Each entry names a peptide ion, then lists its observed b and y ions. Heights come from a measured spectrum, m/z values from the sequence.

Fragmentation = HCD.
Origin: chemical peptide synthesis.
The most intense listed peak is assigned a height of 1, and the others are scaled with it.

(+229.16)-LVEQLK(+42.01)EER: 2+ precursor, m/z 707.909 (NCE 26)
175.119 | 0.68 = y1 / 304.162 | 1.00 = y2 / 343.254 | 0.82 = b1 / 433.204 | 0.08 = y3 / 442.323 | 0.44 = b2 / 491.810 | 0.10 = b6++ /
571.365 | 0.41 = b3 / 603.310 | 0.10 = y4 / 699.424 | 0.76 = b4 / 716.394 | 0.15 = y5 / 812.508 | 0.33 = b5 / 844.452 | 0.30 = y6 /
973.495 | 0.35 = y7 / 982.613 | 0.28 = b6 / 1072.563 | 0.56 = y8 / 1111.656 | 0.56 = b7 / 1240.699 | 0.32 = b8

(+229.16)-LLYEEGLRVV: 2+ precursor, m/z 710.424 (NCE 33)
217.155 | 0.09 = y2 / 343.254 | 0.73 = b1 / 373.256 | 0.05 = y3 / 456.338 | 0.44 = b2 / 486.340 | 0.05 = y4 / 543.361 | 0.55 = y5 /
602.350 | 1.00 = b8++ / 619.402 | 0.20 = b3 / 651.885 | 0.27 = b9++ / 672.404 | 0.39 = y6 / 748.444 | 0.49 = b4 / 801.446 | 0.13 = y7 /
877.487 | 0.42 = b5 / 934.508 | 0.26 = b6 / 964.510 | 0.35 = y8 / 1047.592 | 0.12 = b7 / 1077.594 | 0.52 = y9

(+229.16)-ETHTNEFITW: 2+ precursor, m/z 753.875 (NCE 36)
205.097 | 0.09 = y1 / 306.145 | 0.11 = y2 / 359.213 | 0.05 = b1 / 406.709 | 0.29 = b5++ / 460.260 | 0.08 = b2 / 471.230 | 1.00 = b6++ /
544.764 | 0.31 = b7++ / 597.319 | 0.20 = b3 / 601.306 | 0.01 = b8++ / 698.367 | 0.10 = b4 / 812.410 | 0.07 = b5 / 941.453 | 0.18 = b6 /
1088.521 | 0.11 = b7 / 1201.605 | 0.02 = b8

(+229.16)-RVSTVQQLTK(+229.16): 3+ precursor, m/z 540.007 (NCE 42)
193.639 | 0.04 = b1++ / 286.690 | 0.02 = b3++ / 337.213 | 0.17 = b4++ / 376.276 | 0.55 = y1 / 386.748 | 0.10 = b5++ / 450.777 | 0.50 = b6++ /
477.323 | 1.00 = y2 / 514.806 | 0.33 = b7++ / 571.348 | 0.05 = b8++ / 572.372 | 0.03 = b3 / 590.407 | 0.43 = y3 / 621.872 | 0.03 = b9++ /
673.419 | 0.14 = b4 / 718.466 | 0.21 = y4 / 772.488 | 0.14 = b5 / 846.525 | 0.05 = y5 / 900.546 | 0.18 = b6 / 1028.605 | 0.06 = b7

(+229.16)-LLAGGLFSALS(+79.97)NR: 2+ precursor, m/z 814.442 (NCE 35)
175.119 | 0.32 = y1 / 289.162 | 0.23 = y2 / 343.254 | 1.00 = b1 / 456.338 | 0.52 = b2 / 527.375 | 0.36 = b3 / 584.397 | 0.12 = b4 /
641.418 | 0.16 = b5 / 754.502 | 0.28 = b6 / 901.571 | 0.18 = b7 / 988.603 | 0.16 = b8 / 1059.640 | 0.14 = b9 / 1172.724 | 0.04 = b10

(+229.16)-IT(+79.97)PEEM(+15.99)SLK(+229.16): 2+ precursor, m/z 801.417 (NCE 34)
343.254 | 1.00 = b1 / 376.276 | 1.00 = y1 / 489.360 | 0.44 = y2 / 524.268 | 0.73 = b2 / 539.786 | 0.07 = y7++ / 576.392 | 0.37 = y3 /
723.427 | 0.10 = y4 / 750.364 | 0.13 = b4 / 852.470 | 0.11 = y5 / 879.406 | 0.07 = b5 / 1078.565 | 0.85 = y7

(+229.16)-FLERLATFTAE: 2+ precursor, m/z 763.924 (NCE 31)
148.060 | 0.29 = y1 / 219.098 | 0.31 = y2 / 320.145 | 0.16 = y3 / 377.239 | 0.30 = b1 / 444.779 | 0.05 = b5++ / 467.214 | 0.06 = y4 /
480.297 | 0.17 = b6++ / 490.323 | 0.15 = b2 / 530.821 | 0.19 = b7++ / 568.261 | 0.04 = y5 / 604.355 | 0.34 = b8++ / 619.365 | 0.21 = b3 /
654.879 | 0.96 = b9++ / 690.398 | 1.00 = b10++ / 775.466 | 0.07 = b4 / 908.484 | 0.16 = y8 / 959.588 | 0.06 = b6 / 1037.526 | 0.06 = y9 /
1060.635 | 0.06 = b7 / 1150.610 | 0.13 = y10 / 1207.704 | 0.07 = b8